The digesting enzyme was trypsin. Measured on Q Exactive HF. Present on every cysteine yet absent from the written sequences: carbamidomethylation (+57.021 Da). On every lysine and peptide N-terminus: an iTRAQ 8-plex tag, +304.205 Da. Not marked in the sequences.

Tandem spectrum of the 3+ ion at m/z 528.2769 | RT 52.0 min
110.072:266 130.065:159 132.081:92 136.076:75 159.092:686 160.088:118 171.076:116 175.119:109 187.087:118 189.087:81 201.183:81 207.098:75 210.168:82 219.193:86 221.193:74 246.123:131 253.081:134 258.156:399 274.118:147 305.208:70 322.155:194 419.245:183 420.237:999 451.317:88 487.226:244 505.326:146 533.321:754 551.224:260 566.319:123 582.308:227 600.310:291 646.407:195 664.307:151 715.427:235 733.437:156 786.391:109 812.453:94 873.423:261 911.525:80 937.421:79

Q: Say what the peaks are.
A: {"imm W": 159.09, "y1": 175.12, "SW-CO internal": 246.12, "y2-CH4SO": 258.16, "SW internal": 274.12, "y2": 322.16, "b1": 420.24, "y4-CH4SO": 487.23, "a2": 505.33, "b2": 533.32, "y4": 551.22, "y5-CH4SO": 600.31, "b3": 646.41, "y5": 664.31, "b4-H2O": 715.43, "b4": 733.44, "y6-CH4SO": 786.39, "y7-CH4SO": 873.42, "y7": 937.42}

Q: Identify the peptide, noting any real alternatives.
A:
* DLISWINDM[Oxidation]R: 0.99

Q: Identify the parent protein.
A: Spectrin alpha chain (C7M84_018870, A0A3R7LUE4), residues 376 to 385.

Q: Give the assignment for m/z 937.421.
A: The ion observed at m/z 937.421 is y7. It represents the last 7 residues (SWINDMR), charge 1+.

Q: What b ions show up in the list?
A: b1, b2, b3 and b4.

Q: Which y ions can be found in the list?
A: y1, y2, y4, y5 and y7.